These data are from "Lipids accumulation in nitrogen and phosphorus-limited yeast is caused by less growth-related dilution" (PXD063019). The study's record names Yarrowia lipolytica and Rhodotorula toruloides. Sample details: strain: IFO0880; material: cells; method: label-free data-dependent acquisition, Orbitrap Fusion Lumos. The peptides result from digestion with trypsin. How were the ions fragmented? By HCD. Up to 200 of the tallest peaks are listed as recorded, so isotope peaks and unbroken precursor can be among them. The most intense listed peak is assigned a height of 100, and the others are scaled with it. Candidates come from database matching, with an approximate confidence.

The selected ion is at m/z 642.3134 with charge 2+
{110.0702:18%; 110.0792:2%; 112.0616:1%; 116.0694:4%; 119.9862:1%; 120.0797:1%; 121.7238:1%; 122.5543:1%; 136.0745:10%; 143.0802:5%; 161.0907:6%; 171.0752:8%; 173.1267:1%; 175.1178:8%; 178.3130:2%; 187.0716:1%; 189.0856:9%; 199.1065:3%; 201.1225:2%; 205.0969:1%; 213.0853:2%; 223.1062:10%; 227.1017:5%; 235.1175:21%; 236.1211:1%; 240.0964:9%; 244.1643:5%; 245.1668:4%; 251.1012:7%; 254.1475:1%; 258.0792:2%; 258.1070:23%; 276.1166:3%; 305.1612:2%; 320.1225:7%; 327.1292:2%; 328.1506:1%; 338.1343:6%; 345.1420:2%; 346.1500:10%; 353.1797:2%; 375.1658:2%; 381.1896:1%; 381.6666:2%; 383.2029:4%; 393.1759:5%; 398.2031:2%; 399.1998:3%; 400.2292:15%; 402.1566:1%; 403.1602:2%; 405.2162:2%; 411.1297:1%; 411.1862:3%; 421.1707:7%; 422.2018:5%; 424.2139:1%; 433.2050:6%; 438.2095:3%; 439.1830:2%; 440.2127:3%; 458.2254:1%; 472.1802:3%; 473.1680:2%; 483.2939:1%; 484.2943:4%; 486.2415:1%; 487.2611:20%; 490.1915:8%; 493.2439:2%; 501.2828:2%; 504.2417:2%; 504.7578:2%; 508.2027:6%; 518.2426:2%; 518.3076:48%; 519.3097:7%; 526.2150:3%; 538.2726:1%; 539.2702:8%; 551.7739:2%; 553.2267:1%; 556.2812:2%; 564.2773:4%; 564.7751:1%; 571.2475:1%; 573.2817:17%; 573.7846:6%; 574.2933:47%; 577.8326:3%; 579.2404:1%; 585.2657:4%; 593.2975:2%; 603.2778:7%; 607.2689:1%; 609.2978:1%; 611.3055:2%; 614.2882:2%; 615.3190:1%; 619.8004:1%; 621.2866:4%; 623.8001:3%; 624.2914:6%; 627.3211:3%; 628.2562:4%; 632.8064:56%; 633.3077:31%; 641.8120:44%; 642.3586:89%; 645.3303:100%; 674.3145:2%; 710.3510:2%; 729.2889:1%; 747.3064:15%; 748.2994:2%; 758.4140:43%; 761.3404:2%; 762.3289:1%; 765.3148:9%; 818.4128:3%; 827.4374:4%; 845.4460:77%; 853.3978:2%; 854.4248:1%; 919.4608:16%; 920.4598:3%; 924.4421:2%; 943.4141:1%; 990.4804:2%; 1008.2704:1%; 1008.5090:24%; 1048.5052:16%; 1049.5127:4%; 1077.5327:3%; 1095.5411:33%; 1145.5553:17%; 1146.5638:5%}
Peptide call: STSYSIASSPQR
ID confidence: secure
PTMs: none
Chemical formula: C53H86N16O21
Bond coverage: 9 of 11
Measured neutral mass: 1282.612 Da
Residues the ladder does not order: S1-T2, P10-Q11
Annotation: 136.0745 imm Y, 161.0907 a2, 171.0752 b2-H2O, 173.1267 internal SI-CO, 175.1178 y1, 189.0856 b2, 201.1225 internal SI, 223.1062 internal SY-CO, 251.1012 internal SY, 258.1070 b3-H2O, 276.1166 b3, 320.1225 internal SYS-H2O, 338.1343 internal SYS, 383.2029 y3-NH3, 400.2292 y3, 411.1862 a4, 421.1707 b4-H2O, 439.1830 b4, 487.2611 y4, 504.7578 y9++, 508.2027 b5-H2O, 526.2150 b5, 539.2702 y10-H2O++, 556.2812 y5-H2O, 574.2933 y5, 621.2866 b6-H2O, 627.3211 y6-H2O, 645.3303 y6, 758.4140 y7, 827.4374 y8-H2O, 845.4460 y8, 1008.5090 y9, 1077.5327 y10-H2O, 1095.5411 y10